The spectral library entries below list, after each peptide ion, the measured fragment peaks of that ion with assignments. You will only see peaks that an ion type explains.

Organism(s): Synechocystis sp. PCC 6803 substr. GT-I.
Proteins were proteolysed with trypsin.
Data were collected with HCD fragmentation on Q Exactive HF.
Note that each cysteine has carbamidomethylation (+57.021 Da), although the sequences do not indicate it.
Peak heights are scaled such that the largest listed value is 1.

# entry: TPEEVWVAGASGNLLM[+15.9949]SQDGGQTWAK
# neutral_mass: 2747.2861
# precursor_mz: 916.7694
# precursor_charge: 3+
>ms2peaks
- 218.150|0.41 "y2"
- 259.104|0.21 "int SGN"
- 404.229|0.27 "y3"
- 455.212|0.19 "int PEEV"
- 505.277|0.29 "y4"
- 556.262|0.46 "b5"
- 742.341|0.28 "b6"
- 747.379|0.44 "y7"
- 841.409|0.41 "b7"
- 862.406|0.56 "y8"
- 912.448|0.28 "b8"
- 969.466|0.18 "b9"
- 990.467|0.24 "y9"
- 1040.506|0.26 "b10"
- 1077.497|1.00 "y10"
- 1160.534|0.36 "y11-CH4SO"
- 1224.531|0.78 "y11"
- 1273.618|0.18 "y12-CH4SO"
- 1298.604|0.28 "b13"
- 1337.614|0.40 "y12"
//
Chance of being right: 99%

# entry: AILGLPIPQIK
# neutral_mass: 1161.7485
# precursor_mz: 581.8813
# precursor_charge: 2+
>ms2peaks
- 86.097|0.63 "immonium L/I"
- 157.134|0.61 "a2"
- 183.149|0.04 "int LP-CO"
- 185.129|0.33 "b2"
- 211.144|0.05 "int LP"
- 226.119|0.14 "int PQ"
- 242.150|0.06 "int QI"
- 260.197|0.06 "y2"
- 284.197|0.14 "int ILG"
- 327.239|0.06 "a4"
- 339.203|0.07 "int IPQ"
- 355.234|0.39 "b4"
- 440.321|0.05 "a5"
- 467.298|0.04 "y4-H2O"
- 468.318|0.04 "b5"
- 485.308|1.00 "y4"
- 695.446|0.74 "y6"
- 808.523|0.05 "y7"
- 865.551|0.22 "y8"
- 978.633|0.13 "y9"
//
Chance of being right: 99%

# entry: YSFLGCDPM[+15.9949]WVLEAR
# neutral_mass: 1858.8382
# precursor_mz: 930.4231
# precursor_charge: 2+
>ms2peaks
- 136.076|0.47 "immonium Y"
- 159.092|0.14 "immonium W"
- 175.119|0.26 "y1"
- 233.165|0.23 "int FL-CO"
- 246.156|0.40 "y2"
- 251.103|0.19 "b2"
- 261.160|0.15 "int FL"
- 348.193|0.13 "int SFL"
- 375.199|0.22 "y3"
- 380.161|0.97 "b3-H2O"
- 398.172|0.38 "b3"
- 488.284|0.42 "y4"
- 509.264|0.17 "y8(2+)"
- 587.351|0.25 "y5"
- 773.432|0.15 "y6"
- 953.521|0.78 "y8-CH4SO"
- 1017.519|0.95 "y8"
- 1068.548|0.23 "y9-CH4SO"
- 1132.546|0.28 "y9"
- 1228.579|0.16 "y10-CH4SO"
- 1285.601|0.68 "y11-CH4SO"
- 1292.573|0.29 "y10"
- 1349.599|1.00 "y11"
- 1398.687|0.20 "y12-CH4SO"
- 1462.675|0.16 "y12"
//
Chance of being right: 99%

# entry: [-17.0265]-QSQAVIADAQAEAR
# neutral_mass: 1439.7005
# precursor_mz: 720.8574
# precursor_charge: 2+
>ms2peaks
- 101.071|0.02 "immonium Q"
- 143.118|0.01 "int AV-CO"
- 171.113|0.01 "int AV"
- 175.119|0.06 "y1"
- 185.164|0.01 "int VI-CO"
- 199.072|0.01 "b2"
- 200.103|0.01 "int QA"
- 213.160|0.01 "int VI"
- 246.156|0.10 "y2"
- 309.119|0.20 "b3-H2O"
- 327.130|0.70 "b3"
- 370.172|0.07 "a4"
- 375.199|0.03 "y3"
- 380.156|0.02 "b4-H2O"
- 381.140|0.01 "b4-NH3"
- 398.167|1.00 "b4"
- 446.236|0.05 "y4"
- 469.241|0.12 "a5"
- 497.235|0.38 "b5"
- 574.293|0.04 "y5"
- 610.320|0.06 "b6"
- 645.331|0.23 "y6"
- 681.355|0.01 "b7"
- 760.358|0.24 "y7"
- 813.383|0.01 "y8-H2O"
- 814.372|0.01 "y8-NH3"
- 831.396|0.66 "y8"
- 927.457|0.02 "y9-NH3"
- 944.480|0.87 "y9"
- 1043.548|0.14 "y10"
- 1114.583|0.04 "y11"
//
Chance of being right: 99%

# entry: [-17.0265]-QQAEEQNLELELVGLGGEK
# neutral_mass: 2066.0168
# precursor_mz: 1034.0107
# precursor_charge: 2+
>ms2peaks
- 201.087|0.29 "int AE"
- 240.098|0.22 "b2"
- 259.093|0.08 "int EE"
- 311.135|0.36 "b3"
- 330.130|0.13 "int AEE"
- 390.199|0.38 "y4"
- 440.178|0.26 "b4"
- 503.283|0.10 "y5"
- 560.305|1.00 "y6"
- 569.220|0.19 "b5"
- 659.372|0.25 "y7"
- 772.456|0.32 "y8"
- 811.321|0.17 "b7"
- 901.499|0.27 "y9"
- 924.404|0.52 "b8"
- 1014.583|0.34 "y10"
- 1025.500|0.17 "precursor-NH3(2+)"
- 1143.627|0.48 "y11"
- 1256.714|0.23 "y12"
- 1370.756|0.29 "y13"
- 1481.794|0.11 "y14-NH3"
- 1498.820|0.15 "y14"
//
Chance of being right: 99%